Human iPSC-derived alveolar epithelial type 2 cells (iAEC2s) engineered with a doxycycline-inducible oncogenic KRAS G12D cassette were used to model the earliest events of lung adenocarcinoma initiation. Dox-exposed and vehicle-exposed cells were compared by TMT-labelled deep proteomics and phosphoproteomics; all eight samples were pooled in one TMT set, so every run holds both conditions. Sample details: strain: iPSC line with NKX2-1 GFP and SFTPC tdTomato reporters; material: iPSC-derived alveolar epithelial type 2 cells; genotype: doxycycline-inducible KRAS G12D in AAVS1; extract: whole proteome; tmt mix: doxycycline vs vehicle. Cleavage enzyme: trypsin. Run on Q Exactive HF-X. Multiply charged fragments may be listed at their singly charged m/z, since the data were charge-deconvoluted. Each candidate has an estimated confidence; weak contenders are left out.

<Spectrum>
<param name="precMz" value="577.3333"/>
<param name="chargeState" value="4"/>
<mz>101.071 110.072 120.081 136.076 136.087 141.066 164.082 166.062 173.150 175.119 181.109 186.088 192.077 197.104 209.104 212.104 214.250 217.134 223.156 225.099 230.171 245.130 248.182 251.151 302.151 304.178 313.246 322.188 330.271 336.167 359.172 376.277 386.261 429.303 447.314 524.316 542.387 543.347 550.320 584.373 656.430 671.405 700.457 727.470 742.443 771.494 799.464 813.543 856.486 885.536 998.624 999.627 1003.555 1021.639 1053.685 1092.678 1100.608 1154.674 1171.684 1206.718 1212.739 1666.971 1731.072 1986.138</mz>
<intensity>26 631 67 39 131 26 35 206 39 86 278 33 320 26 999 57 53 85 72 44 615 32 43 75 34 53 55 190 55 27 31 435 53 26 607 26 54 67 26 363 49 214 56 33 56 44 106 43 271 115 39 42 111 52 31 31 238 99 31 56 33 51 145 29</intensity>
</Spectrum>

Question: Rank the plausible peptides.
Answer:
1) AHLGTALK(tmt)ANPFGGASHAK(tmt), very high, 99%

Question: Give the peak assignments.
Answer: {"imm. H": 110.072, "imm. F": 120.081, "a2": 181.109, "internal-AN": 186.088, "internal-SH-CO": 197.104, "b2": 209.104, "internal-NP": 212.104, "internal-PF-CO": 217.134, "internal-HL-CO": 223.156, "internal-SH": 225.099, "cleaved tag": 230.171, "internal-PF": 245.130, "internal-HL": 251.151, "internal-PFG": 302.151, "b3-H2O": 304.178, "b3": 322.188, "internal-NPF": 359.172, "y1": 376.277, "y2-H2O": 429.303, "y2": 447.314, "internal-ALK(tmt)": 542.387, "internal-K(tmt)AN": 543.347, "y3": 584.373, "internal-LK(tmt)AN": 656.430, "y4": 671.405, "y5": 742.443, "y6": 799.464, "y7": 856.486, "y8": 1003.555, "b8": 1021.639, "b9": 1092.678, "y9": 1100.608, "b10": 1206.718}

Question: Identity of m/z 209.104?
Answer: At m/z 209.104: b2, corresponding to the first 2 residues (AH), charge 1+.

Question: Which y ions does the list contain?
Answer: y1, y2, y3, y4, y5, y6, y7, y8 and y9.

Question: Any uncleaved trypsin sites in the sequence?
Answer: Yes; the enzyme missed 1, after K8.